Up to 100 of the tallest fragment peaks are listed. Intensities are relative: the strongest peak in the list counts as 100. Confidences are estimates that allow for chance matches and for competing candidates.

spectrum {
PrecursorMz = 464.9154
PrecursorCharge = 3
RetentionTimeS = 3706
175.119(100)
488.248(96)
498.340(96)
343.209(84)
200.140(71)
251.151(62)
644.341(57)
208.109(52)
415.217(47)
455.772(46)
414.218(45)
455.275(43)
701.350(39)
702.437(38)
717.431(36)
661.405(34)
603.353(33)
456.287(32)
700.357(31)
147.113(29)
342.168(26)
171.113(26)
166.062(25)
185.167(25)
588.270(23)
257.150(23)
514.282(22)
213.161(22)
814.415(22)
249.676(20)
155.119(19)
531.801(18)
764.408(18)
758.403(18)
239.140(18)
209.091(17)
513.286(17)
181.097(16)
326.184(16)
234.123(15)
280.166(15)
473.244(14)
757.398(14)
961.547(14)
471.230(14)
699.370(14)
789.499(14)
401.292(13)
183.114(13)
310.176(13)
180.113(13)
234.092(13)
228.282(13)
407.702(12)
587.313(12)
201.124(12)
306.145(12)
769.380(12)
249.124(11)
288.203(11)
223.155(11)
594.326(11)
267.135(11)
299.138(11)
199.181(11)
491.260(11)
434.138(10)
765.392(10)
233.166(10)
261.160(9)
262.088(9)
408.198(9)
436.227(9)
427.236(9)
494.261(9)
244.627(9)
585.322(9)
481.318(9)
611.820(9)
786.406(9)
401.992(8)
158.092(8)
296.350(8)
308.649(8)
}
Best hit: GLC[Carbamidomethyl]TGDKYPILR
Estimated probability: 0.99
Mods: carbamidomethylation on C3 | Error: +0.9 ppm | Matched intensity: 19% | Bond coverage: 9 of 11 | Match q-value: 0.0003 | Neutral mass: 1391.724 Da | Order not shown by the fragments: G1-L2, G5-D6
Fragment assignments: 158.09 [y1-NH3], 171.11 [b2], 175.12 [y1], 249.68 [y4 2+], 288.20 [y2], 401.29 [y3], 481.32 [y4-NH3], 498.34 [y4], 531.80 [y9 2+], 611.82 [y10 2+], 661.41 [y5], 789.50 [y6], 961.55 [y8]

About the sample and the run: Taxon: Bombyx mori. Experimental condition: material: whole animal; time: pupa, day 3 post-pupation; stage: pupa. Proteins were digested with trypsin. The mass spectrometer used was Orbitrap Exploris 480, with HCD as the fragmentation method.